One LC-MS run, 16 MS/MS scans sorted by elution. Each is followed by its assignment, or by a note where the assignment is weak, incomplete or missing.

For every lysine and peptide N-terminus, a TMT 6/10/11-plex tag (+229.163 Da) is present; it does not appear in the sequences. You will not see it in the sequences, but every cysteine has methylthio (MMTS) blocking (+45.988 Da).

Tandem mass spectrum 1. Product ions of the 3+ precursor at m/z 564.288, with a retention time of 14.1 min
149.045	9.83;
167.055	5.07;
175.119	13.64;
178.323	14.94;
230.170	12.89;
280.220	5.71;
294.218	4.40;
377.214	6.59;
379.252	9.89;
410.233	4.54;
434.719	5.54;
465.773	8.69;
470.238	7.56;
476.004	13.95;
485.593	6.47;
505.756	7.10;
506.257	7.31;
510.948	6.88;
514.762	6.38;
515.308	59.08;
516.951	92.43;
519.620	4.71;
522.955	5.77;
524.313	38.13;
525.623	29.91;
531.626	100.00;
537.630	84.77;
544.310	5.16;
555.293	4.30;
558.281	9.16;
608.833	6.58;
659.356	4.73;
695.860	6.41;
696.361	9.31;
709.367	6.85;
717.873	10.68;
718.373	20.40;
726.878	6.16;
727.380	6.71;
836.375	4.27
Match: KTS[+79.9663]NSEETTR [75%]; or KT[+79.9663]SNSEETTR [20%]
Precursor neutral mass: 1689.842 Da
Annotated peaks, assuming the first: y1 175.119, intact tag 230.170, b1++ 294.218, y3 377.214, b3-H3PO4++ 379.252, y4 506.257, parent-H3PO4+++ 531.626, b6-H3PO4++ 544.310, parent-H2O+++ 558.281, b7-H3PO4++ 608.833, b8-H3PO4++ 659.356, y7 836.375

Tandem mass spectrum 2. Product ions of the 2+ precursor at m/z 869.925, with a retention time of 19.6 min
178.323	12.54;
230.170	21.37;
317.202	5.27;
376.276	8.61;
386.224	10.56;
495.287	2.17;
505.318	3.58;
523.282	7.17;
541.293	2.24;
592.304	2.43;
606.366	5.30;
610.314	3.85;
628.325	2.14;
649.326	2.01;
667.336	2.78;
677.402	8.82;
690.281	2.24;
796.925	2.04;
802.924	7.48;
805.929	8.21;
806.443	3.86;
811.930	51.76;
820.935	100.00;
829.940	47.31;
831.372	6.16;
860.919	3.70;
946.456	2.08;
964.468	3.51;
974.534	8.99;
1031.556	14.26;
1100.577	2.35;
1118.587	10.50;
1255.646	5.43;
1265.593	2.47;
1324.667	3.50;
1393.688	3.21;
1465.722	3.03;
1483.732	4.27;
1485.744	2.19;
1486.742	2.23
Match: SS[+79.9663]HSGPAEATEK [98%]
Cleavages seen: 10 of 11
Precursor neutral mass: 1737.835 Da
Annotated peaks: intact tag 230.170, b1 317.202, y1 376.276, b2-H3PO4 386.224, y2 505.318, b3-H3PO4 523.282, y3 606.366, b4-H3PO4 610.314, y10++ 628.325, b5-H3PO4 667.336, y4 677.402, b4-H2O 690.281, y5 806.443, parent-H3PO4++ 820.935, parent-H2O++ 860.919, b8-H3PO4 964.468, y7 974.534, y8 1031.556, y9-H2O 1100.577, y9 1118.587, y10 1255.646, b11-H3PO4 1265.593, y11-H3PO4 1324.667

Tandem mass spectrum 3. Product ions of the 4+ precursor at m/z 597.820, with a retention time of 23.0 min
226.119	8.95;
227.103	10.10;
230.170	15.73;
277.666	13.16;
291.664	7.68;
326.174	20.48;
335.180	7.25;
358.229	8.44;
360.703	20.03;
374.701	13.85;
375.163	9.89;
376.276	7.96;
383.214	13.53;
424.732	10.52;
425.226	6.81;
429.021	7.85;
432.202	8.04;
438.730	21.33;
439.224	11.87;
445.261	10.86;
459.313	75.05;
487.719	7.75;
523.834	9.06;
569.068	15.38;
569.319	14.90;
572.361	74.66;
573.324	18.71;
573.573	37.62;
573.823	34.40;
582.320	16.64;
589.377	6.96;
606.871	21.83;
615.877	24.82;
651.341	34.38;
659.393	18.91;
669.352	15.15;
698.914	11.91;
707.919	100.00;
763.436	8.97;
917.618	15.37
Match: QSHS[+79.9663]PQPSSPEPSKK [99%]
Cleavages seen: 11 of 14
Precursor neutral mass: 2387.251 Da
Annotated peaks: int(PQ) 226.119, int(PE) 227.103, intact tag 230.170, b3++ 291.664, b4-H3PO4++ 326.174, b1 358.229, b5-H3PO4++ 374.701, b4++ 375.163, y1 376.276, b6-H3PO4++ 438.730, b2 445.261, y4++ 459.313, b6++ 487.719, y5++ 523.834, y6++ 572.361, parent-H3PO4++++ 573.324, parent-H3PO4++++ isotope 573.573, parent-H3PO4++++ 2nd isotope 573.823, b3 582.320, y7-H2O++ 606.871, y7++ 615.877, b4-H3PO4 651.341, y8++ 659.393, y9-H2O++ 698.914, y9++ 707.919, y10-NH3++ 763.436, y4 917.618

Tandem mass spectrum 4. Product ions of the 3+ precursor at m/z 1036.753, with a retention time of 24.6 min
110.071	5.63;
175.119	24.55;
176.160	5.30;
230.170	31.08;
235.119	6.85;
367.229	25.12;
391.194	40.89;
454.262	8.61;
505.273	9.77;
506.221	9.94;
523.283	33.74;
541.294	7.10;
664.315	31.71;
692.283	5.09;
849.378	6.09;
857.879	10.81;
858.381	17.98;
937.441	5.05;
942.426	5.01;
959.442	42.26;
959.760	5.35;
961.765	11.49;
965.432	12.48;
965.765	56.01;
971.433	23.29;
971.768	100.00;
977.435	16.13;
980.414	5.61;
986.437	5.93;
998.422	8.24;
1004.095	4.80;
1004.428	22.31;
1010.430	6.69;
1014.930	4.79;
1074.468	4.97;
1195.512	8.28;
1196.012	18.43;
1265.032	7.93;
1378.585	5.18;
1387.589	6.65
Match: HSS[+79.9663]PHQS[+79.9663]EDEEEPRDGPLGEDSER [90%]
Cleavages seen: 10 of 23
Precursor neutral mass: 3107.237 Da
Annotated peaks: imm H 110.071, y1 175.119, intact tag 230.170, int(PH) 235.119, b1 367.229, y3 391.194, b2 454.262, y4 506.221, b3-H3PO4 523.283, y12++ 664.315, y6 692.283, y15++ 857.879, y15++ isotope 858.381, y9 959.442, parent-H3PO4+++ 1004.095, y10 1074.468, y21-H3PO4++ 1195.512, y21-H3PO4++ isotope 1196.012

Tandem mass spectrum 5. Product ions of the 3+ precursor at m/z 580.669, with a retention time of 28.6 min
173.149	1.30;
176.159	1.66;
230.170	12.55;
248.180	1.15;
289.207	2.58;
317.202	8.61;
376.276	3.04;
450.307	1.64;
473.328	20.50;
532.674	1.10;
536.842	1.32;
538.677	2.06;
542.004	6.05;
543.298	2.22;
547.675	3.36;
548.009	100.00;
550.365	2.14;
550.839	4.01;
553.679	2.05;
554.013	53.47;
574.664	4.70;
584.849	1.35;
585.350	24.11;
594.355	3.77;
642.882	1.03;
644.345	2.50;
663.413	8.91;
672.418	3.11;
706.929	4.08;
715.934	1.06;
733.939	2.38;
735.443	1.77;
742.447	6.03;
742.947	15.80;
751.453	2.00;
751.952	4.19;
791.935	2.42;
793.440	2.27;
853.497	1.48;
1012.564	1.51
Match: SPETVKS[+79.9663]PK [99%]
Cleavages seen: 6 of 8
Precursor neutral mass: 1738.985 Da
Annotated peaks: intact tag 230.170, a1 289.207, b1 317.202, y1 376.276, y4-H3PO4++ 450.307, y2 473.328, b3 543.298, parent-H3PO4+++ 548.009, y6-H3PO4++ 550.365, b6++ 550.839, parent-H2O+++ 574.664, b7-H3PO4++ 585.350, b4 644.345, y8-H3PO4++ 663.413

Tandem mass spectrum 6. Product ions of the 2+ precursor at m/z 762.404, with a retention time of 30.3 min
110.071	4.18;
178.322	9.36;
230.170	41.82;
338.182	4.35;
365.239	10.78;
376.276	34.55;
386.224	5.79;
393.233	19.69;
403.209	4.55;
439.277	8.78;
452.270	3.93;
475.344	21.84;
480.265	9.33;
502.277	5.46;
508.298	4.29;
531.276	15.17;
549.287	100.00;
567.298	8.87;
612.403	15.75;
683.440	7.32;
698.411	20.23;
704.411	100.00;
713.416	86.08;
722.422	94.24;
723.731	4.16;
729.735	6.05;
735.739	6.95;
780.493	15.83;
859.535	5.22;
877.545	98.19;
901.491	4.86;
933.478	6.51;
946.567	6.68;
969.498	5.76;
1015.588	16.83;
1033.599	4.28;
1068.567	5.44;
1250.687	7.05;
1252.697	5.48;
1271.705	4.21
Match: YSS[+79.9663]PPAHVK [99%]
Cleavages seen: 8 of 8
Precursor neutral mass: 1522.793 Da
Annotated peaks: imm H 110.071, intact tag 230.170, a1 365.239, y1 376.276, b1 393.233, int(PPAH) 403.209, y6++ 439.277, a2 452.270, y2 475.344, b2 480.265, int(PPAHV) 502.277, b3-H3PO4 549.287, y3 612.403, y4 683.440, parent-H3PO4++ 713.416, y5 780.493, y6 877.545, y7-H3PO4 946.567, y8-H3PO4 1033.599

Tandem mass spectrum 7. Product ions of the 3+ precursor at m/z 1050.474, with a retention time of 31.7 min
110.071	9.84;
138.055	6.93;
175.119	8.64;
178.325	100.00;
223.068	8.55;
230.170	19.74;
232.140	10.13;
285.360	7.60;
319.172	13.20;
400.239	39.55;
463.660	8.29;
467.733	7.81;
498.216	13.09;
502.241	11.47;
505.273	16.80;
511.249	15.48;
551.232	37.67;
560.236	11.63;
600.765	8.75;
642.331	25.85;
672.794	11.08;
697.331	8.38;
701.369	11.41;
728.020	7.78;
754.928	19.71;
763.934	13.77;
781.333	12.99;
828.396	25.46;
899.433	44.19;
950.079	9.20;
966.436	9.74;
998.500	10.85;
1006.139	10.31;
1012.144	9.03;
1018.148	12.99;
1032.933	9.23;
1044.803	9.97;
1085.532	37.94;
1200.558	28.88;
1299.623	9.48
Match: TS[+79.9663]PADHGGSVGSESGGSAVDSVAGEHSVSGR [70%]; or T[+79.9663]SPADHGGSVGSESGGSAVDSVAGEHSVSGR [30%]
Precursor neutral mass: 3148.400 Da
Annotated peaks, assuming the first: imm H 110.071, y1 175.119, intact tag 230.170, y2 232.140, y3 319.172, b2-H3PO4 400.239, b8-H3PO4++ 467.733, b2 498.216, y5 505.273, b9-H3PO4++ 511.249, b9-H2O++ 551.232, b9++ 560.236, b10-H2O++ 600.765, y6 642.331, b12-H2O++ 672.794, b13-H3PO4++ 697.331, b5 781.333, y8 828.396, y9 899.433, y21++ 966.436, y10 998.500, b20++ 1032.933, parent-NH3+++ 1044.803, y11 1085.532, y12 1200.558, y13 1299.623

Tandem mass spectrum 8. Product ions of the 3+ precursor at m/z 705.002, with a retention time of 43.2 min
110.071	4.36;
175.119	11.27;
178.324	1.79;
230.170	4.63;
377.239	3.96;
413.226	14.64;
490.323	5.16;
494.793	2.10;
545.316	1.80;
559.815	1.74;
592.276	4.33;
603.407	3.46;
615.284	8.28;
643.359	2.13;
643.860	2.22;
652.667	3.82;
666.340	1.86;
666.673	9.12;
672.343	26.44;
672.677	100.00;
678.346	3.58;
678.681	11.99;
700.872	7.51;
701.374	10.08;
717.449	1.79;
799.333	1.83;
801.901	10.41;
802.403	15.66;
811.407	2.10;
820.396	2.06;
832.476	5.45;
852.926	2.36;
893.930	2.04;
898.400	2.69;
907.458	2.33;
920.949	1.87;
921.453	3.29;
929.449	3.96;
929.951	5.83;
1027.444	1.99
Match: FIINDREVS[+79.9663]DSDTHR [99%]
Cleavages seen: 9 of 14
Precursor neutral mass: 2111.984 Da
Annotated peaks: imm H 110.071, y1 175.119, intact tag 230.170, b1 377.239, y3 413.226, b2 490.323, b6++ 494.793, y10-H3PO4++ 592.276, b3 603.407, y5 615.284, b9-H3PO4++ 643.359, b9-H3PO4++ isotope 643.860, parent-H3PO4+++ 672.343, b10-H3PO4++ 700.872, b10-H3PO4++ isotope 701.374, b4 717.449, y7-H3PO4 799.333, b12-H3PO4++ 801.901, b12-H3PO4++ isotope 802.403, b5 832.476, y8-H3PO4 898.400, b14-H3PO4++ 920.949, b14-H3PO4++ isotope 921.453, y9-H3PO4 1027.444

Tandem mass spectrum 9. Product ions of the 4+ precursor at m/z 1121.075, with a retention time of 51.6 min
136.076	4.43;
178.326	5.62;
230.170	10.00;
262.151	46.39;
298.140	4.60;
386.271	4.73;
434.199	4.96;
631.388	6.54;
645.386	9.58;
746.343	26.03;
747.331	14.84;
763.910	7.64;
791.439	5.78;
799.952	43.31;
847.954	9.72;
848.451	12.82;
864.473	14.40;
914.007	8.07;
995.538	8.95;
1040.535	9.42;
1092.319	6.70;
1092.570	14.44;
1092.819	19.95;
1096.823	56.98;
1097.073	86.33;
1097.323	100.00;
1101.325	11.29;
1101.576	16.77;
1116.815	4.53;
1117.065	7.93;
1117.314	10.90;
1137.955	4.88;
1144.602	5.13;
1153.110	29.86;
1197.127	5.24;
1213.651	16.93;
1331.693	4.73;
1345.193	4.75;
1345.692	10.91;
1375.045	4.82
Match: RGPARPSLPGAPPDEVYLSDSPAEPAPVKTGS[+79.9663]PSQGDSR [80%]; or RGPARPSLPGAPPDEVYLSDSPAEPAPVKT[+79.9663]GSPSQGDSR [10%]
Precursor neutral mass: 4480.271 Da
Annotated peaks, assuming the first: imm Y 136.076, intact tag 230.170, y2 262.151, int(PAE) 298.140, b1 386.271, y4 434.199, b11++ 645.386, y7 746.343, y13-H3PO4++ 763.910, b14-NH3++ 791.439, b14++ 799.952, y15-H3PO4++ 847.954, y15-H3PO4++ isotope 848.451, b15++ 864.473, b16++ 914.007, b17++ 995.538, parent-NH3++++ 1116.815, parent-NH3++++ isotope 1117.065, parent-NH3++++ 2nd isotope 1117.314, b20-NH3++ 1144.602, b20++ 1153.110, b24++ 1345.193, b24++ isotope 1345.692

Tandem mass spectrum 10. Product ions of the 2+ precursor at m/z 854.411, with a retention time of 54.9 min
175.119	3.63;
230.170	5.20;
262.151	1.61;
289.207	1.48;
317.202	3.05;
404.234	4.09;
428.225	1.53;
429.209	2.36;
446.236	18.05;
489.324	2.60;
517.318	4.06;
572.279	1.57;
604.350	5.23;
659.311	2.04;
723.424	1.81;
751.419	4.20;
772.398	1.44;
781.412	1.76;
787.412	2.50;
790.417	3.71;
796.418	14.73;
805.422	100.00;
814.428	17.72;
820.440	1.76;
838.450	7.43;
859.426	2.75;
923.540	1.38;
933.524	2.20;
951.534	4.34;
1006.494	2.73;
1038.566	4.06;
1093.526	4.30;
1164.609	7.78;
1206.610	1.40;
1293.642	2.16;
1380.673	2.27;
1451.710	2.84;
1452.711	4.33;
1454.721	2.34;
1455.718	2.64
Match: SSLSFSLSGS[+79.9663]PSSR [99%]
Cleavages seen: 11 of 13
Precursor neutral mass: 1706.807 Da
Annotated peaks: y1 175.119, intact tag 230.170, y2 262.151, a1 289.207, b1 317.202, b2 404.234, y4-H2O 428.225, y4-NH3 429.209, y4 446.236, a3 489.324, b3 517.318, y6-H3PO4 572.279, b4 604.350, y7-H3PO4 659.311, a5 723.424, b5 751.419, y8-H3PO4 772.398, parent-H3PO4++ 805.422, b6-H2O 820.440, b6 838.450, y9-H3PO4 859.426, a7 923.540, b7-H2O 933.524, b7 951.534, y10-H3PO4 1006.494, b8 1038.566, y11-H3PO4 1093.526, b10-H3PO4 1164.609, y12-H3PO4 1206.610, y13-H3PO4 1293.642

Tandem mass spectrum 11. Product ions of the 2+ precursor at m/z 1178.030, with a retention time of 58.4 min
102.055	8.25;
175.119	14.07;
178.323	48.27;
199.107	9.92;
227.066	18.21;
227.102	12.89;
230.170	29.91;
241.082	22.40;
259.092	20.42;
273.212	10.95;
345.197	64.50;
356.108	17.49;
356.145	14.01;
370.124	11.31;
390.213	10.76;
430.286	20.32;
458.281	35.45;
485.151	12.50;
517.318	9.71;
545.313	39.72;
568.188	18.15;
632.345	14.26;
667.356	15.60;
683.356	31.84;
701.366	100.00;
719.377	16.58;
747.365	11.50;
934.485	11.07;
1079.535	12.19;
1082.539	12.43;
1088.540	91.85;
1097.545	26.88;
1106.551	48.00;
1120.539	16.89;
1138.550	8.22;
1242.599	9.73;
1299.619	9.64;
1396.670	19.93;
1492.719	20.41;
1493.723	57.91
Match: DLSSSPPGPY[+79.9663]GQEM[+15.9949]YVFR [40%]; or DLSSSPPGPYGQEM[+15.9949]Y[+79.9663]VFR [40%]; or DLSSS[+79.9663]PPGPYGQEM[+15.9949]YVFR [5%]
Precursor neutral mass: 2354.045 Da
Annotated peaks, assuming the first: imm E 102.055, y1 175.119, intact tag 230.170, b1 345.197, a2 430.286, b2 458.281, a3 517.318, b3 545.313, b4 632.345, y5-CH4SO 667.356, b5-H2O 701.366, b5 719.377

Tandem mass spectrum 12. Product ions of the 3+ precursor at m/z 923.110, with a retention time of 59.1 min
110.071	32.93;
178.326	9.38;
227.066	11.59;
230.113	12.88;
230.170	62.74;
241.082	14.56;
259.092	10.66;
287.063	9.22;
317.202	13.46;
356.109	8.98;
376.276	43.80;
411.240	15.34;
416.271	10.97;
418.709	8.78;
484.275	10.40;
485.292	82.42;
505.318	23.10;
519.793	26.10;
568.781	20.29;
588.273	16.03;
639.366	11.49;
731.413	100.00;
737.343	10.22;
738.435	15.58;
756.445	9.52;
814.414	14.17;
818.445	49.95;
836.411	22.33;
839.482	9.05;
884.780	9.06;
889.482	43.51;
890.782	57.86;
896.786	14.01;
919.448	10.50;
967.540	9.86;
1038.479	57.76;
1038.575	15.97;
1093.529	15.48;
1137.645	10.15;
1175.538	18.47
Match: SVS[+79.9663]PGVTQAVVEEHCASPEEK [99%]
Cleavages seen: 11 of 20
Precursor neutral mass: 2766.308 Da
Annotated peaks: imm H 110.071, int(TQ) 230.113, intact tag 230.170, int(EE-H2O) 241.082, int(EE) 259.092, int(HC) 287.063, b1 317.202, y1 376.276, b2 416.271, b3-H3PO4 485.292, y2 505.318, y8++ 588.273, b5-H3PO4 639.366, y4 731.413, b5 737.343, b6-H3PO4 738.435, y5 818.445, b6 836.411, b7-H3PO4 839.482, y6 889.482, b7-H2O 919.448, b8-H3PO4 967.540, y7 1038.479, b9-H3PO4 1038.575, b10-H3PO4 1137.645, y8 1175.538

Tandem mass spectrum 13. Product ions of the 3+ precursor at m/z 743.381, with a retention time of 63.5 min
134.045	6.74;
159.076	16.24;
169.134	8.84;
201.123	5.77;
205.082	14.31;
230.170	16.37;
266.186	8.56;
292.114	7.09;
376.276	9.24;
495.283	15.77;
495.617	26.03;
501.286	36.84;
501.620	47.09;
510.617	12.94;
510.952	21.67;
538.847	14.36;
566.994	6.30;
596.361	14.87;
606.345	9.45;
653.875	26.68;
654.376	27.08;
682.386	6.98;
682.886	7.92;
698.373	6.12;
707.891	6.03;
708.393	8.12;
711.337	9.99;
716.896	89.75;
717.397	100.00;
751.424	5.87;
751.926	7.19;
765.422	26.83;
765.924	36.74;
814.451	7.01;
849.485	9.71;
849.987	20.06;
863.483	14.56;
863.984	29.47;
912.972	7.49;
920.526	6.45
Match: AASFLKDDGS[+79.9663]PPVLSAD [99%]
Cleavages seen: 9 of 16
Precursor neutral mass: 2227.121 Da
Annotated peaks: y1 134.045, y2 205.082, intact tag 230.170, y3 292.114, b6++ 538.847, b7++ 596.361, b4 606.345, b8++ 653.875, b8++ isotope 654.376, b9++ 682.386, b9++ isotope 682.886, y7 698.373, b10-H3PO4++ 716.896, b10-H3PO4++ isotope 717.397, b11-H3PO4++ 765.422, b11-H3PO4++ isotope 765.924, b13-H3PO4++ 863.483, b13-H3PO4++ isotope 863.984

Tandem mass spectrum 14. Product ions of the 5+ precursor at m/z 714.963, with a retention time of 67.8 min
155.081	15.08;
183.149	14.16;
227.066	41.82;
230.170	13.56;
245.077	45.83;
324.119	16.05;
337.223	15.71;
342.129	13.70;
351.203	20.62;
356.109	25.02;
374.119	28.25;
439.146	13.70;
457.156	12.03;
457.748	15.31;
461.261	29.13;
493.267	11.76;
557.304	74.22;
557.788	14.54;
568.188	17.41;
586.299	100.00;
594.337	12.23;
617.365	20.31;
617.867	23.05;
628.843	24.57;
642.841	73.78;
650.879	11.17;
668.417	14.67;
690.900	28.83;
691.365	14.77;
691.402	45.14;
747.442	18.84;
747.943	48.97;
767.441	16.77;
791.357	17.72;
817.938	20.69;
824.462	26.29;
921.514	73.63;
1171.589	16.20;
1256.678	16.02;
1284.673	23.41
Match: RGSGTPEAEGLPPVGPPPCPS[+79.9663]PTLPGPLPTPSR [65%]; or RGSGTPEAEGLPPVGPPPCPSPT[+79.9663]LPGPLPTPSR [25%]
Precursor neutral mass: 3569.779 Da
Annotated peaks, assuming the first: int(GP) 155.081, intact tag 230.170, int(PPVG) 351.203, b7++ 457.748, y9++ 461.261, b8++ 493.267, y5 557.304, b9++ 557.788, b10++ 586.299, b11++ 642.841, b12++ 691.365, y7 767.441, b15++ 817.938, y8 824.462, y9 921.514, b10 1171.589, a11 1256.678, b11 1284.673

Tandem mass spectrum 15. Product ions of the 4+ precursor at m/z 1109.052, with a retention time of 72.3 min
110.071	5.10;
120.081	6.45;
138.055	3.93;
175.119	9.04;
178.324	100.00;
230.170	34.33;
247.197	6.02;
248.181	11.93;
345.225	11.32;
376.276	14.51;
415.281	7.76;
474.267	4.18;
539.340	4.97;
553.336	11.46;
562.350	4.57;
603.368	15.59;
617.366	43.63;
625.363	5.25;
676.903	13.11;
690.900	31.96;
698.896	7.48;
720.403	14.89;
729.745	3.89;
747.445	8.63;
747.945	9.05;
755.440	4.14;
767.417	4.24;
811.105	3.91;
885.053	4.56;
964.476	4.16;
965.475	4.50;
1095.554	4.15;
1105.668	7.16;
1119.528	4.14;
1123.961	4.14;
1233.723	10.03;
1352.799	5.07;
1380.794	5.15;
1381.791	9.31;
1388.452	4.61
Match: KIEFEQFLPM[+15.9949]M[+15.9949]QAISNNKDQGGY[+79.9663]EDFVEGLR [70%]; or KIEFEQFLPM[+15.9949]M[+15.9949]QAIS[+79.9663]NNKDQGGYEDFVEGLR [15%]
Precursor neutral mass: 4432.179 Da
Annotated peaks, assuming the first: imm F 120.081, y1 175.119, intact tag 230.170, y3 345.225, b3++ 415.281, y4 474.267, b5++ 553.336, b6++ 617.366, b7++ 690.900, y6 720.403, b8++ 747.445, b8++ isotope 747.945, y8 964.476, y8 isotope 965.475, b5 1105.668, b6 1233.723, a7 1352.799, b7 1380.794

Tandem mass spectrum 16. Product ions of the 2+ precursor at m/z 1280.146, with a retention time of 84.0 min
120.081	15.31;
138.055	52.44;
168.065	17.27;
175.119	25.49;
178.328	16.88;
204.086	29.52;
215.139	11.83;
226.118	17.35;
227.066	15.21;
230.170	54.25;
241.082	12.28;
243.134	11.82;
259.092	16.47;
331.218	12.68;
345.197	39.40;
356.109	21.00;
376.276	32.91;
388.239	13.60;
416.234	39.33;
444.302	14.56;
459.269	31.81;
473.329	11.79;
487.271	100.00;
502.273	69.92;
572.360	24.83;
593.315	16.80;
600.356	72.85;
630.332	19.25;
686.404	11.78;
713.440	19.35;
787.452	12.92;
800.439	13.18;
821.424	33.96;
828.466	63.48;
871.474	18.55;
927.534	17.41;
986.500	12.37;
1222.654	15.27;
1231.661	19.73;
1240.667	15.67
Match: DAAIIDVTS[+79.9663]SFTSLVLDNVNR [25%]; or DAAIIDVTSS[+79.9663]FTSLVLDNVNR [20%]; or DAAIIDVTSSFTS[+79.9663]LVLDNVNR [15%]; or DAAIIDVT[+79.9663]SSFTSLVLDNVNR [15%]
Precursor neutral mass: 2558.277 Da
Annotated peaks, assuming the first: imm F 120.081, y1 175.119, intact tag 230.170, b1 345.197, a2 388.239, b2 416.234, b3 487.271, y4 502.273, a4 572.360, b4 600.356, b5 713.440, b6 828.466, b7 927.534

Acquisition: Taxonomy: Mus musculus. Sample conditions: strain: C57BL/6J; material: quadriceps muscle; extract: TiO2 phosphopeptide enrichment (acetyl-lysine flow-through); sex: male; mixed groups: young, aged, aged + Corylin, pooled reference. Proteolytic enzyme: trypsin. Instrument: Orbitrap Fusion Lumos.